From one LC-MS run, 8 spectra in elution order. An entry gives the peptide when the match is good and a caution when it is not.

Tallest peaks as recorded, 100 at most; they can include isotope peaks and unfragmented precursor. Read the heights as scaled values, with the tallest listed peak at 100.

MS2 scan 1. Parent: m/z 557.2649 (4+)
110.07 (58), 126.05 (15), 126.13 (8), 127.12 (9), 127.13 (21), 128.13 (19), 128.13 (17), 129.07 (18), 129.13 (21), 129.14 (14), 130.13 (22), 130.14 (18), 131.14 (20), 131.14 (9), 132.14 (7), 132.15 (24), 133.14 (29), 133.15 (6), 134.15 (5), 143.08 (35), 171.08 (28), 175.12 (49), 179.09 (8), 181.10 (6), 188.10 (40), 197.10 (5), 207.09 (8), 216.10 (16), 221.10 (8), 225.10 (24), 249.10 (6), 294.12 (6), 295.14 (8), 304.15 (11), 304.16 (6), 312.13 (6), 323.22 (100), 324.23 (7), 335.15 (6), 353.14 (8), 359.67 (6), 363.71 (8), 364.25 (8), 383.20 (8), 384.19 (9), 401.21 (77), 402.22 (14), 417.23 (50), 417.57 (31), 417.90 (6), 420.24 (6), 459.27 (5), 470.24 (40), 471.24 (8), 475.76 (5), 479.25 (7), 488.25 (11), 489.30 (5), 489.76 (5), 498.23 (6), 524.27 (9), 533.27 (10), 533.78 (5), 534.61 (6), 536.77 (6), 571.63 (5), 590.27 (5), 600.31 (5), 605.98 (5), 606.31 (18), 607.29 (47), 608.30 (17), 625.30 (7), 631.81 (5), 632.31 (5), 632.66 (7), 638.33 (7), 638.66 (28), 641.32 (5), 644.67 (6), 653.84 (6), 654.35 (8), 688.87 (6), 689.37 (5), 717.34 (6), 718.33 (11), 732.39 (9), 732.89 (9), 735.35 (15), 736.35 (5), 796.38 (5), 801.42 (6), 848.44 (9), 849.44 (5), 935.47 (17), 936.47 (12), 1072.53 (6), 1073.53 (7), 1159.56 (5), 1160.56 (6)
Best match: [TMTpro]-NTPSQHSHSIQHS[Phospho]PER (almost certain, 99%)
Ions assigned: [(110.07, "imm(H)"), (126.13, "reporter"), (127.12, "reporter"), (127.13, "reporter"), (128.13, "reporter"), (128.13, "reporter"), (129.13, "reporter"), (129.14, "reporter"), (130.13, "reporter"), (130.14, "reporter"), (131.14, "reporter"), (131.14, "reporter"), (132.14, "reporter"), (132.15, "reporter"), (133.14, "reporter"), (133.15, "reporter"), (134.15, "reporter"), (175.12, "y1+"), (294.12, "int. SHS-H2O"), (304.15, "y5-H3PO4++"), (304.16, "y2+"), (312.13, "int. SHS"), (353.14, "y5++"), (383.20, "y3-H2O+"), (384.19, "y3-NH3+"), (401.21, "y3+"), (402.22, "y3+ M+1"), (470.24, "y4-H3PO4+"), (471.24, "y4-H3PO4+ M+1"), (536.77, "y9-H3PO4++"), (607.29, "y5-H3PO4+"), (608.30, "y5-H3PO4+ M+1"), (631.81, "b9-H2O++"), (632.31, "b9-H2O++ M+1"), (735.35, "y6-H3PO4+"), (736.35, "y6-H3PO4+ M+1"), (848.44, "y7-H3PO4+"), (849.44, "y7-H3PO4+ M+1"), (935.47, "y8-H3PO4+"), (936.47, "y8-H3PO4+ M+1"), (1072.53, "y9-H3PO4+"), (1073.53, "y9-H3PO4+ M+1"), (1159.56, "y10-H3PO4+"), (1160.56, "y10-H3PO4+ M+1")]

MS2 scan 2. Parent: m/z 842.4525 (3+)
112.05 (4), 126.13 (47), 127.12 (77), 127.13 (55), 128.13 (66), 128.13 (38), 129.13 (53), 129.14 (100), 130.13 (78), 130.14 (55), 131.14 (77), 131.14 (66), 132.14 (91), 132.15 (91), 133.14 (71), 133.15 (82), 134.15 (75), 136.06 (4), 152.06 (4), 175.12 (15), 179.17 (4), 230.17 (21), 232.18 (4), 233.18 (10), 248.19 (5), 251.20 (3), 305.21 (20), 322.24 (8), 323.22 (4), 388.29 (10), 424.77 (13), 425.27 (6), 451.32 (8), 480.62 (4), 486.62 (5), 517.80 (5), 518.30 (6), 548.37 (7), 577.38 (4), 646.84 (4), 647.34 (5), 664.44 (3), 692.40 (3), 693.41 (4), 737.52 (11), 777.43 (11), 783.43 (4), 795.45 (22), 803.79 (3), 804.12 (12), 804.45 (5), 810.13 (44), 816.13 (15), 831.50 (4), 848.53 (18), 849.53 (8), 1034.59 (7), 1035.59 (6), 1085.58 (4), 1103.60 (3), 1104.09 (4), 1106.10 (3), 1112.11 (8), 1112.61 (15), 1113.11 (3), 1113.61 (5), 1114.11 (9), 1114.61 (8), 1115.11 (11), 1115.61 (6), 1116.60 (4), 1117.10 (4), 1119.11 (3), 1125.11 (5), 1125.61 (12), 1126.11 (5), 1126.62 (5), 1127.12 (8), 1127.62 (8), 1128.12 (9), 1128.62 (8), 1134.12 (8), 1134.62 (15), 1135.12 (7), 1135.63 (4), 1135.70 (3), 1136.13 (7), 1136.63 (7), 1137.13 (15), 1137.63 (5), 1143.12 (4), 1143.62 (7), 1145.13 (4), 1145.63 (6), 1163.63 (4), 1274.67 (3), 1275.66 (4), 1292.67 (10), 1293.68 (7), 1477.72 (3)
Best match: [TMTpro]-K[TMTpro]LTS[Phospho]DEEGEPSGK[TMTpro]R (more likely than not, 70%); [TMTpro]-K[TMTpro]LT[Phospho]SDEEGEPSGK[TMTpro]R (less likely, 25%)
These differ only in where the modification sits.
Ions assigned, taking the likeliest candidate: [(126.13, "reporter"), (127.12, "reporter"), (127.13, "reporter"), (128.13, "reporter"), (128.13, "reporter"), (129.13, "reporter"), (129.14, "reporter"), (130.13, "reporter"), (130.14, "reporter"), (131.14, "reporter"), (131.14, "reporter"), (132.14, "reporter"), (132.15, "reporter"), (133.14, "reporter"), (133.15, "reporter"), (134.15, "reporter"), (175.12, "y1+"), (305.21, "cleaved tag"), (424.77, "y5++"), (425.27, "y5++ M+1"), (517.80, "y7++"), (518.30, "y7++ M+1"), (646.84, "y9++"), (647.34, "y9++ M+1"), (664.44, "y3+"), (737.52, "b1+"), (831.50, "y5-NH3+"), (848.53, "y5+"), (849.53, "y5+ M+1"), (1034.59, "y7+"), (1035.59, "y7+ M+1"), (1135.70, "b5-H3PO4+"), (1145.63, "y8-H2O+"), (1163.63, "y8+"), (1274.67, "y9-H2O+"), (1275.66, "y9-H2O+ M+1"), (1292.67, "y9+"), (1293.68, "y9+ M+1")]

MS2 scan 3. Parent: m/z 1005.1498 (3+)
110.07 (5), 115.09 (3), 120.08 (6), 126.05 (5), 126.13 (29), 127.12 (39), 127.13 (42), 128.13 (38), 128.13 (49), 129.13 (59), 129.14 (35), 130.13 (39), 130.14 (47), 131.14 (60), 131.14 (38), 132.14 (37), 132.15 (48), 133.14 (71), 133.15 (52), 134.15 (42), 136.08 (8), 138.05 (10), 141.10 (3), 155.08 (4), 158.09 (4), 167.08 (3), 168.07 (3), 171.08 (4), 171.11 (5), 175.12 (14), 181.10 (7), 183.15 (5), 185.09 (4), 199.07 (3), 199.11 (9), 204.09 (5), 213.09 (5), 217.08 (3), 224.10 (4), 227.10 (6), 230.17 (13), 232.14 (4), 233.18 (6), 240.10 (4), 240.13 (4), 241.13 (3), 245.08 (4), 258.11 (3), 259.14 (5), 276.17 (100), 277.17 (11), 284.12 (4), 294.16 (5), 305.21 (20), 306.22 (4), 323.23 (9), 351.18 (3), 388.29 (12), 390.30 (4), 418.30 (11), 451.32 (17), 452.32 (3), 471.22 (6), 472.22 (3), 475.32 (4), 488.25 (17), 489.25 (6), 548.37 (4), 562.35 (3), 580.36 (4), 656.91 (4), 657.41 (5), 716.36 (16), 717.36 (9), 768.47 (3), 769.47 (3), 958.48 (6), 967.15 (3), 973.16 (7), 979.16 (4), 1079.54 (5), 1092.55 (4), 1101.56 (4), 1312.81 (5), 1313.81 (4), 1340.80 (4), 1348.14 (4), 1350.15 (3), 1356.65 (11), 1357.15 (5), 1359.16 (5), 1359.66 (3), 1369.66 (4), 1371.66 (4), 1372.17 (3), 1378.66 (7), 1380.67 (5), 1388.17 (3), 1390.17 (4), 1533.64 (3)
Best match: [TMTpro]-LGPGRPLPTFPTSEC[Carbamidomethyl]TS[Phospho]DVEPDTR (less likely, 35%); [TMTpro]-LGPGRPLPTFPTSEC[Carbamidomethyl]T[Phospho]SDVEPDTR (less likely, 25%); [TMTpro]-LGPGRPLPTFPTS[Phospho]EC[Carbamidomethyl]TSDVEPDTR (less likely, 20%); [TMTpro]-LGPGRPLPTFPT[Phospho]SEC[Carbamidomethyl]TSDVEPDTR (less likely, 10%)
These differ only in where the modification sits.
Ions assigned, taking the likeliest candidate: [(120.08, "imm(F)"), (126.13, "reporter"), (127.12, "reporter"), (127.13, "reporter"), (128.13, "reporter"), (128.13, "reporter"), (129.13, "reporter"), (129.14, "reporter"), (130.13, "reporter"), (130.14, "reporter"), (131.14, "reporter"), (131.14, "reporter"), (132.14, "reporter"), (132.15, "reporter"), (133.14, "reporter"), (133.15, "reporter"), (134.15, "reporter"), (158.09, "y1-NH3+"), (175.12, "y1+"), (259.14, "y2-NH3+"), (276.17, "y2+"), (277.17, "y2+ M+1"), (305.21, "cleaved tag"), (306.22, "cleaved tag M+1"), (390.30, "a1+"), (418.30, "b1+"), (471.22, "y4-NH3+"), (472.22, "y4-NH3+ M+1"), (475.32, "b2+"), (488.25, "y4+"), (489.25, "y4+ M+1"), (716.36, "y6+"), (717.36, "y6+ M+1"), (768.47, "b5-NH3+"), (1312.81, "a10+"), (1313.81, "a10+ M+1"), (1340.80, "b10+")]

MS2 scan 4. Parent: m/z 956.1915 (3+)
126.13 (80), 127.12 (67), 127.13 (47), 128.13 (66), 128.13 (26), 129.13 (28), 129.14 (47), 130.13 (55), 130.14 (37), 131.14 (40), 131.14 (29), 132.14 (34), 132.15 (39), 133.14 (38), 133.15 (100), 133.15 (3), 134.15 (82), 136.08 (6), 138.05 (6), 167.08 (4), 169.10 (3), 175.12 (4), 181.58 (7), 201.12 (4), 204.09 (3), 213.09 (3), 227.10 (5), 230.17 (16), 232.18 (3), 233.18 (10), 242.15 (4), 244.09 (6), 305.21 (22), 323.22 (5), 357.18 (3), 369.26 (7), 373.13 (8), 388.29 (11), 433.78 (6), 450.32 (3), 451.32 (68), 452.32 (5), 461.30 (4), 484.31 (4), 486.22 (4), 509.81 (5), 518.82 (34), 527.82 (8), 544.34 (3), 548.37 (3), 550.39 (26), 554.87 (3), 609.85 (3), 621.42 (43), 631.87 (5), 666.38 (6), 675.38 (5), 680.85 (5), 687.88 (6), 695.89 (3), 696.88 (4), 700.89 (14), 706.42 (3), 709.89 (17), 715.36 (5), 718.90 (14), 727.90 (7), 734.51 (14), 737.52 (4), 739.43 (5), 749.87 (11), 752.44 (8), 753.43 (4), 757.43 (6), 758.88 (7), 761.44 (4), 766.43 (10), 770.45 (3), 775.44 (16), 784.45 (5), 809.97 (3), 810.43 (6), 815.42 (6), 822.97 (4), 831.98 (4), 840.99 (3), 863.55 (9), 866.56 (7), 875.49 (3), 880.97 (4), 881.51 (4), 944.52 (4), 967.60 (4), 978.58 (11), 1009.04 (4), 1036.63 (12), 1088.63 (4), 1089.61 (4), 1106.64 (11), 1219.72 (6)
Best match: [TMTpro]-K[TMTpro]ETS[Phospho]PESSLIQDEIAVK[TMTpro] (almost certain, 99%)
Ions assigned: [(126.13, "reporter"), (127.12, "reporter"), (127.13, "reporter"), (128.13, "reporter"), (128.13, "reporter"), (129.13, "reporter"), (129.14, "reporter"), (130.13, "reporter"), (130.14, "reporter"), (131.14, "reporter"), (131.14, "reporter"), (132.14, "reporter"), (132.15, "reporter"), (133.14, "reporter"), (133.15, "reporter"), (133.15, "reporter"), (134.15, "reporter"), (201.12, "int. SL"), (227.10, "int. PE"), (242.15, "int. IQ"), (244.09, "int. QD"), (305.21, "cleaved tag"), (357.18, "int. IQD"), (369.26, "b1++"), (373.13, "int. QDE"), (433.78, "b2++"), (451.32, "y1+"), (452.32, "y1+ M+1"), (484.31, "b3++"), (486.22, "int. IQDE"), (518.82, "b4-H3PO4++"), (550.39, "y2+"), (621.42, "y3+"), (631.87, "b6-H3PO4++"), (675.38, "b7-H3PO4++"), (680.85, "b6++"), (715.36, "b7-H2O++"), (718.90, "b8-H3PO4++"), (734.51, "y4+"), (737.52, "b1+"), (758.88, "b8-H2O++"), (775.44, "b9-H3PO4++"), (815.42, "b9-H2O++"), (831.98, "b10-H3PO4++"), (863.55, "y5+"), (866.56, "b2+"), (880.97, "b10++"), (967.60, "b3+"), (978.58, "y6+"), (1036.63, "b4-H3PO4+"), (1088.63, "y7-H2O+"), (1089.61, "y7-NH3+"), (1106.64, "y7+"), (1219.72, "y8+")]

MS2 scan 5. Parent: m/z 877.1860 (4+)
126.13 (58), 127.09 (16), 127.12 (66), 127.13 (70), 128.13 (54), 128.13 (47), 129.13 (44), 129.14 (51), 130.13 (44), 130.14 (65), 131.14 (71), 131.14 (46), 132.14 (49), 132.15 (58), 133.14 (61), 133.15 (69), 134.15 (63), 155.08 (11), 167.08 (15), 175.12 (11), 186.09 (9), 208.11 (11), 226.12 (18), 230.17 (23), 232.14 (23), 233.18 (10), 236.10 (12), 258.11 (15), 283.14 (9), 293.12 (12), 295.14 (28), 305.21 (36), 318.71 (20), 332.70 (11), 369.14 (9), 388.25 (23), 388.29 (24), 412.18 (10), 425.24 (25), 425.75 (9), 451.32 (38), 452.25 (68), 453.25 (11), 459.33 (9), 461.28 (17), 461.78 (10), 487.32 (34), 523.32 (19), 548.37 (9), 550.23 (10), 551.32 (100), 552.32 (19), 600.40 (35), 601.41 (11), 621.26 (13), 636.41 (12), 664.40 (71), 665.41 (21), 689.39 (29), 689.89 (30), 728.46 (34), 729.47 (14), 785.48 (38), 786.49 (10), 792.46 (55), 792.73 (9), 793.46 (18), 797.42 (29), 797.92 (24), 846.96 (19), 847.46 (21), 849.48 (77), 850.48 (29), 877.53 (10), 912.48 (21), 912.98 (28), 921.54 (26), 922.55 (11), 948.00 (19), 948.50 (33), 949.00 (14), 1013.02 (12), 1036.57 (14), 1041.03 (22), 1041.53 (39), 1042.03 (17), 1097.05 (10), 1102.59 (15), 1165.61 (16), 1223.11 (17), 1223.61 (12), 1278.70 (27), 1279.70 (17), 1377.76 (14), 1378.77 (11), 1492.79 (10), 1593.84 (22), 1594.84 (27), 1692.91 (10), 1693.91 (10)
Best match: [TMTpro]-M[Oxidation]VIQGPSS[Phospho]PQGEAMVTDVLEDQK[TMTpro]EGR (more likely than not, 75%); [TMTpro]-M[Oxidation]VIQGPS[Phospho]SPQGEAMVTDVLEDQK[TMTpro]EGR (less likely, 20%)
These differ only in where the modification sits.
Ions assigned, taking the likeliest candidate: [(126.13, "reporter"), (127.09, "int. GP-CO"), (127.12, "reporter"), (127.13, "reporter"), (128.13, "reporter"), (128.13, "reporter"), (129.13, "reporter"), (129.14, "reporter"), (130.13, "reporter"), (130.14, "reporter"), (131.14, "reporter"), (131.14, "reporter"), (132.14, "reporter"), (132.15, "reporter"), (133.14, "reporter"), (133.15, "reporter"), (134.15, "reporter"), (155.08, "int. GP"), (175.12, "y1+"), (186.09, "int. QG"), (226.12, "int. PQ"), (232.14, "y2+"), (258.11, "int. GEA"), (283.14, "int. QGP"), (305.21, "cleaved tag"), (412.18, "int. PQGE"), (452.25, "b1+"), (453.25, "b1+ M+1"), (461.28, "y5++"), (461.78, "y5++ M+1"), (487.32, "b2-CH4SO+"), (523.32, "a2+"), (551.32, "b2+"), (552.32, "b2+ M+1"), (600.40, "b3-CH4SO+"), (601.41, "b3-CH4SO+ M+1"), (636.41, "a3+"), (664.40, "b3+"), (665.41, "b3+ M+1"), (689.39, "y9++"), (689.89, "y9++ M+1"), (728.46, "b4-CH4SO+"), (729.47, "b4-CH4SO+ M+1"), (785.48, "b5-CH4SO+"), (786.49, "b5-CH4SO+ M+1"), (792.46, "b4+"), (793.46, "b4+ M+1"), (797.42, "y11++"), (797.92, "y11++ M+1"), (846.96, "y12++"), (847.46, "y12++ M+1"), (849.48, "b5+"), (850.48, "b5+ M+1"), (912.48, "y13++"), (912.98, "y13++ M+1"), (921.54, "y5+"), (922.55, "y5+ M+1"), (948.00, "y14++"), (948.50, "y14++ M+1"), (949.00, "y14++ M+2"), (1036.57, "y6+"), (1041.03, "y16++"), (1041.53, "y16++ M+1"), (1042.03, "y16++ M+2"), (1102.59, "b8-H3PO4+"), (1165.61, "y7+"), (1278.70, "y8+"), (1279.70, "y8+ M+1"), (1377.76, "y9+"), (1378.77, "y9+ M+1"), (1492.79, "y10+"), (1593.84, "y11+"), (1594.84, "y11+ M+1"), (1692.91, "y12+"), (1693.91, "y12+ M+1")]

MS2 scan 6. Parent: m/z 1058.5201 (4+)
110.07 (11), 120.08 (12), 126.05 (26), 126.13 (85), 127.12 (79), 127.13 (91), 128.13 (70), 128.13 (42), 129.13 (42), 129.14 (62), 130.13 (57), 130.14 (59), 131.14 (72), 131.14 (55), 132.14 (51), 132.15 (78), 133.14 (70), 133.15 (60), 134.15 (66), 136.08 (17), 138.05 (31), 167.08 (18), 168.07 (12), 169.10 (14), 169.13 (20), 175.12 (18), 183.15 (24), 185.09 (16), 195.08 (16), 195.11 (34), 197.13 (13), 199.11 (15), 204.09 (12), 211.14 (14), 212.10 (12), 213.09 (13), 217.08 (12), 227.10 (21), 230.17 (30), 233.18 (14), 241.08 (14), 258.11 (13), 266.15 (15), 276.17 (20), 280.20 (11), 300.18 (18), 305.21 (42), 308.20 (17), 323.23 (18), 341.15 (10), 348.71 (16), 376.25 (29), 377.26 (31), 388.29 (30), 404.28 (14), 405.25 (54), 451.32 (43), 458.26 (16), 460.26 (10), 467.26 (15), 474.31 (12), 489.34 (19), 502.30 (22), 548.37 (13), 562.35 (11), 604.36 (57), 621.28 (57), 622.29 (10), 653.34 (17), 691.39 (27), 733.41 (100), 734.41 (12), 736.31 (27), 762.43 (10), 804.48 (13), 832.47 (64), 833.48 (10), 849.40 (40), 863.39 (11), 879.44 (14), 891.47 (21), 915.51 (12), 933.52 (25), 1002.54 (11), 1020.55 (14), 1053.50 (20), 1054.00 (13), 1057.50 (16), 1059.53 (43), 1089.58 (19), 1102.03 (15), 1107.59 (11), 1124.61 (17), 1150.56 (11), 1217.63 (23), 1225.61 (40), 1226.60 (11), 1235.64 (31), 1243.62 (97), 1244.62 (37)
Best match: [TMTpro]-ALDEVTSSQPPPLPPPPPPAQET[Phospho]QEPSPILDSEETR (more likely than not, 70%); [TMTpro]-ALDEVTSSQPPPLPPPPPPAQETQEPS[Phospho]PILDSEETR (less likely, 30%)
These differ only in where the modification sits.
Ions assigned, taking the likeliest candidate: [(126.13, "reporter"), (127.12, "reporter"), (127.13, "reporter"), (128.13, "reporter"), (128.13, "reporter"), (129.13, "reporter"), (129.14, "reporter"), (130.13, "reporter"), (130.14, "reporter"), (131.14, "reporter"), (131.14, "reporter"), (132.14, "reporter"), (132.15, "reporter"), (133.14, "reporter"), (133.15, "reporter"), (134.15, "reporter"), (167.08, "int. PS-H2O"), (169.10, "int. PA"), (175.12, "y1+"), (183.15, "int. PL-CO"), (185.09, "int. PS"), (195.11, "int. PP"), (199.11, "int. EP-CO"), (211.14, "int. PL"), (217.08, "int. SE"), (227.10, "int. EP"), (258.11, "int. QE"), (266.15, "int. PPA"), (276.17, "y2+"), (305.21, "cleaved tag"), (308.20, "int. PPL"), (376.25, "b1+"), (405.25, "int. PPPL"), (460.26, "int. PPPPA"), (489.34, "b2+"), (502.30, "int. PPPLP"), (604.36, "b3+"), (621.28, "y5+"), (622.29, "y5+ M+1"), (733.41, "b4+"), (734.41, "b4+ M+1"), (736.31, "y6+"), (804.48, "a5+"), (832.47, "b5+"), (833.48, "b5+ M+1"), (849.40, "y7+"), (915.51, "b6-H2O+"), (933.52, "b6+"), (1002.54, "b7-H2O+"), (1020.55, "b7+"), (1053.50, "y19-H3PO4++"), (1054.00, "y19-H3PO4++ M+1"), (1089.58, "b8-H2O+"), (1102.03, "y20-H3PO4++"), (1107.59, "b8+"), (1150.56, "y21-H3PO4++"), (1217.63, "b9-H2O+"), (1225.61, "y11-H2O+"), (1226.60, "y11-H2O+ M+1"), (1235.64, "b9+"), (1243.62, "y11+"), (1244.62, "y11+ M+1")]

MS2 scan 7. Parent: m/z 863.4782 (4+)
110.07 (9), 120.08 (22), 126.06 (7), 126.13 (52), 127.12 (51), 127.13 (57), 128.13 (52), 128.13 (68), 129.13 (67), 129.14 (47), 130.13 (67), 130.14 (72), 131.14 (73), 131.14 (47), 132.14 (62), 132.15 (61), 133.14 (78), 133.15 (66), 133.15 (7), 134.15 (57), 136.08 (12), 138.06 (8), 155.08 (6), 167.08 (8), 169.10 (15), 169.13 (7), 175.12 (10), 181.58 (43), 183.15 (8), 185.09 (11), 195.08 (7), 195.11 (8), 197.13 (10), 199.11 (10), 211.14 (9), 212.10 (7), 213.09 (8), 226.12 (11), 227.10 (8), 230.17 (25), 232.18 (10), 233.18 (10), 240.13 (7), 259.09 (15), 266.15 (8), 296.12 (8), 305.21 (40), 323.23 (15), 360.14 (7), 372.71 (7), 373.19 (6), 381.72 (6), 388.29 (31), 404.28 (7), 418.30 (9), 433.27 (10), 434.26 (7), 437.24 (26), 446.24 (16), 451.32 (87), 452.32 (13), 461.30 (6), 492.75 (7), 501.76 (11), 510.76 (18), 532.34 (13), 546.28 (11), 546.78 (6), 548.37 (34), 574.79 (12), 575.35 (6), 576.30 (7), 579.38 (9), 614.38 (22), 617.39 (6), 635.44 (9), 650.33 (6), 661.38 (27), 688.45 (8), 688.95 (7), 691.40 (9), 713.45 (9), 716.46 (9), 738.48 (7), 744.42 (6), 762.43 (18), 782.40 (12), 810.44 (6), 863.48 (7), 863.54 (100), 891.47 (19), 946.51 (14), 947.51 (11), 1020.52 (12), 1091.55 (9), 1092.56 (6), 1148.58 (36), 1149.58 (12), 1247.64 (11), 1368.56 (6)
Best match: [TMTpro]-QVETEEAGVVTTATASVNLK[TMTpro]VS[Phospho]PK[TMTpro] (almost certain, 98%)
Ions assigned: [(126.13, "reporter"), (127.12, "reporter"), (127.13, "reporter"), (128.13, "reporter"), (128.13, "reporter"), (129.13, "reporter"), (129.14, "reporter"), (130.13, "reporter"), (130.14, "reporter"), (131.14, "reporter"), (131.14, "reporter"), (132.14, "reporter"), (132.15, "reporter"), (133.14, "reporter"), (133.15, "reporter"), (133.15, "reporter"), (134.15, "reporter"), (305.21, "cleaved tag"), (360.14, "int. ETE"), (433.27, "b1+"), (451.32, "y1+"), (452.32, "y1+ M+1"), (532.34, "b2+"), (548.37, "y2+"), (617.39, "y3-H3PO4+"), (661.38, "b3+"), (688.45, "y7-H3PO4++"), (688.95, "y7-H3PO4++ M+1"), (716.46, "y4-H3PO4+"), (744.42, "b4-H2O+"), (762.43, "b4+"), (863.48, "precursor++++"), (891.47, "b5+"), (1020.52, "b6+"), (1091.55, "b7+"), (1092.56, "b7+ M+1"), (1148.58, "b8+"), (1149.58, "b8+ M+1"), (1247.64, "b9+")]

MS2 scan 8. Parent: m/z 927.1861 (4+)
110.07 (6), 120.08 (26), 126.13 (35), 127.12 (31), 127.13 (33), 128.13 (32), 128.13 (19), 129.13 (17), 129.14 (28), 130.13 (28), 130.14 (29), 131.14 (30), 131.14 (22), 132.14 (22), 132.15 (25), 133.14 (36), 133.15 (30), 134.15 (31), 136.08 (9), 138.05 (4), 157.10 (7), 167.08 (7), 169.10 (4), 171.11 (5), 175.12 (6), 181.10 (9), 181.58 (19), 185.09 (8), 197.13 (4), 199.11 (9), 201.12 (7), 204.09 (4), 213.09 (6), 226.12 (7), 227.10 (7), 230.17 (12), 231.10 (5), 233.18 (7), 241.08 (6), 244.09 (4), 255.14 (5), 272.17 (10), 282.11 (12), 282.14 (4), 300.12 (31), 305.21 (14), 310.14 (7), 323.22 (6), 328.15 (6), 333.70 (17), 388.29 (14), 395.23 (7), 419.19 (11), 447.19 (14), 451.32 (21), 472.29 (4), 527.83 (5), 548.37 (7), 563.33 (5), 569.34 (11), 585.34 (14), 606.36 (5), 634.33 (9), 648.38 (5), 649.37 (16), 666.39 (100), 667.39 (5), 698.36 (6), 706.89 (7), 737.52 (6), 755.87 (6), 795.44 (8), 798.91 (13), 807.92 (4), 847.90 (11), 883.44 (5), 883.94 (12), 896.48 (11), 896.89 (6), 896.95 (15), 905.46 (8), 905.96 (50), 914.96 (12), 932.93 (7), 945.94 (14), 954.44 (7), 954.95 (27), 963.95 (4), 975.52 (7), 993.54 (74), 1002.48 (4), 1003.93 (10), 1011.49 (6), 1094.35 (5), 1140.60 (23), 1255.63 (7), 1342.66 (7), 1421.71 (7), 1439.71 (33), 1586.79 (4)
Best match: [TMTpro]-K[TMTpro]TS[Phospho]FDQDS[Phospho]DVDIFPSDFPTEPPSLPR (more likely than not, 65%); [TMTpro]-K[TMTpro]T[Phospho]SFDQDS[Phospho]DVDIFPSDFPTEPPSLPR (less likely, 35%)
These differ only in where the modification sits.
Ions assigned, taking the likeliest candidate: [(120.08, "imm(F)"), (126.13, "reporter"), (127.12, "reporter"), (127.13, "reporter"), (128.13, "reporter"), (128.13, "reporter"), (129.13, "reporter"), (129.14, "reporter"), (130.13, "reporter"), (130.14, "reporter"), (131.14, "reporter"), (131.14, "reporter"), (132.14, "reporter"), (132.15, "reporter"), (133.14, "reporter"), (133.15, "reporter"), (134.15, "reporter"), (157.10, "int. PS-CO"), (167.08, "int. PS-H2O"), (171.11, "int. PT-CO"), (175.12, "y1+"), (181.10, "int. PT-H2O"), (185.09, "int. PS"), (199.11, "int. PT"), (201.12, "int. SL"), (213.09, "int. TE-H2O"), (227.10, "int. EP"), (231.10, "int. TE"), (244.09, "int. DQ"), (255.14, "y2-NH3+"), (272.17, "y2+"), (282.11, "int. PSD-H2O"), (282.14, "int. PPS"), (300.12, "int. PSD"), (305.21, "cleaved tag"), (310.14, "int. PTE-H2O"), (328.15, "int. PTE"), (333.70, "y6++"), (395.23, "int. PPSL"), (447.19, "int. FPSD"), (472.29, "y4+"), (527.83, "b4-H3PO4++"), (569.34, "y5+"), (585.34, "b5-H3PO4++"), (634.33, "b5++"), (648.38, "y6-H2O+"), (649.37, "y6-NH3+"), (666.39, "y6+"), (667.39, "y6+ M+1"), (698.36, "b6++"), (706.89, "b7-H3PO4++"), (737.52, "b1+"), (755.87, "b7++"), (795.44, "y7+"), (847.90, "b9-H3PO4++"), (896.48, "y8+"), (896.89, "b9++"), (954.95, "b11-H3PO4++"), (975.52, "y9-H2O+"), (993.54, "y9+"), (1003.93, "b11++"), (1011.49, "b12-H3PO4++"), (1140.60, "y10+"), (1255.63, "y11+"), (1342.66, "y12+"), (1421.71, "y13-H2O+"), (1439.71, "y13+"), (1586.79, "y14+")]

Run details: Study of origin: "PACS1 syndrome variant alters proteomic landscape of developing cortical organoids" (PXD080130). Material from Homo sapiens was analysed. Sample details: material: cortical organoids. The sample was digested using trypsin. These are HCD spectra acquired on Orbitrap Fusion Lumos.